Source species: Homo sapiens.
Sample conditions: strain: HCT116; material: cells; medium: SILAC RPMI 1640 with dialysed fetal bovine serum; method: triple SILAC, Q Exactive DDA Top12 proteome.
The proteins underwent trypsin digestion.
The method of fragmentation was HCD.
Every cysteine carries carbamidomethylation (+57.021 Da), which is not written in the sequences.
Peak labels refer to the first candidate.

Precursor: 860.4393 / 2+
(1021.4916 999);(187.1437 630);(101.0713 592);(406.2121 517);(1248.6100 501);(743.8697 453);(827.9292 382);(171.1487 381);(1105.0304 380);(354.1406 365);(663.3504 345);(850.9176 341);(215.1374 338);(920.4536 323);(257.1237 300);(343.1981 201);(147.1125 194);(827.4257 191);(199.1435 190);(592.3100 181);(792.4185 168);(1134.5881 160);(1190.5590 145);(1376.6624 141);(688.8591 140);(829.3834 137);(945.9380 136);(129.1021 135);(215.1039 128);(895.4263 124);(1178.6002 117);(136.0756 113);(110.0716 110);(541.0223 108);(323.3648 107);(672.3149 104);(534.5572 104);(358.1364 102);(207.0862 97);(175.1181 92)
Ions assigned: 147.1125 -> y1 +K | 406.2121 -> y3 +MQ | 592.3100 -> y5 +SV | 663.3504 -> y6 +A | 920.4536 -> y8 +EQ | 1021.4916 -> y9 +T | 1134.5881 -> y10 +I | 1248.6100 -> y11 +N | 1376.6624 -> y12 +Q | 688.8591 -> y12²⁺ | 215.1374 -> b2 +TI | 343.1981 -> b3 +Q | 129.1021 -> y1-H2O | 743.8697 -> y13-H2O²⁺ | 187.1437 -> a2 | 257.1237 -> int. QQ | 101.0713 -> imm(Q)
Candidates, best first: {"TIQQNITEQASVMQK at M+1": "90%"}
Modifications: none
Calculated mass: 1717.8669 Da
Intensity explained: 60%
Bond coverage: 10 of 14
Source protein: Deubiquitinating protein VCPIP1 (VCPIP1, Q96JH7)
Observed mass: 1718.864 Da (M+1 peak)